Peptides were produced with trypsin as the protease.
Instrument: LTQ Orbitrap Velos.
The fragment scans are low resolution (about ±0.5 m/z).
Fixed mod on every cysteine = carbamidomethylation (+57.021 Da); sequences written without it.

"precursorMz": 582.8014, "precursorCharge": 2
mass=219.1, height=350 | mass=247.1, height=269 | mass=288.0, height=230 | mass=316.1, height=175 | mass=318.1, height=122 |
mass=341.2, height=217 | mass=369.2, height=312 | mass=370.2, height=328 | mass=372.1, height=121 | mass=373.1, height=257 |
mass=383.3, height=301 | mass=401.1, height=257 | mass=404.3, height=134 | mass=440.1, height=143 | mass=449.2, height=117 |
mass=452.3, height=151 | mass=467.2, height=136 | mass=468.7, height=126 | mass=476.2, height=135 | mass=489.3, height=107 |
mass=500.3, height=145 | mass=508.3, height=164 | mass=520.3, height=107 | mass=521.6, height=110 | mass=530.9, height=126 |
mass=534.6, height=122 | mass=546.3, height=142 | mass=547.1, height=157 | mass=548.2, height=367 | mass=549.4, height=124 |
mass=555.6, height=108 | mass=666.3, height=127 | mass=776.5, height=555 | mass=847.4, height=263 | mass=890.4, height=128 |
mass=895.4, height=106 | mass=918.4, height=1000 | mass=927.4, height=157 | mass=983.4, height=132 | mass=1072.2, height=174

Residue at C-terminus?
Lysine (K).

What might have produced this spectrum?
1. FVAASEANVEK (almost certain)

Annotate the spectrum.
918.4,y9
776.5,y7
219.1,a2
247.1,b2
847.4,y8
476.2,b5
318.1,b3
489.3,y4

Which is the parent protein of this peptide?
Uncharacterized protein (CGC20_15455, A0A504XSI4), residues 1697 to 1707; the same sequence is also encoded elsewhere (other genes: 3).

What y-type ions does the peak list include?
y4, y7, y8 and y9.

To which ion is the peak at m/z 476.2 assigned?
The ion at m/z 476.2 is b5, corresponding to the first 5 residues (FVAAS), charge 1+.

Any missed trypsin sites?
None were missed.